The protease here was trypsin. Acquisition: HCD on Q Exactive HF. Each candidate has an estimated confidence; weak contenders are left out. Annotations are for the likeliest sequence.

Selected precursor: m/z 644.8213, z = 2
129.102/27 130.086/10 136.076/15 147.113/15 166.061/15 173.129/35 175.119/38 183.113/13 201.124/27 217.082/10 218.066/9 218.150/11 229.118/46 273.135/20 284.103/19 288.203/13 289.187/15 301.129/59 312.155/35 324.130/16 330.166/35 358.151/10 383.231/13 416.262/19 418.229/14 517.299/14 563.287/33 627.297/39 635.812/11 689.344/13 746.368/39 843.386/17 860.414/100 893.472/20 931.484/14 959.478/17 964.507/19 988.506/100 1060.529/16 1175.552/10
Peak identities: y1 147.11, y2 218.15, y3 289.19, y4 418.23, y5 517.30, y7 689.34, y8 746.37, y9 860.41, y10 959.48, y11 1060.53, y12 1175.55, b2 229.12, b3 330.17, y1-H2O 129.10, y1-NH3 130.09, y9-NH3 843.39, b3-H2O 312.16, a2 201.12, parent-H2O 2+ 635.81, int(DT) 217.08
Rank 1: IDTVNGGDVEAAK
Posterior probability: 0.99
Next best: n/a
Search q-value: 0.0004
Precursor neutral mass: 1287.628 Da
Residues whose order the peaks leave open: G7-D8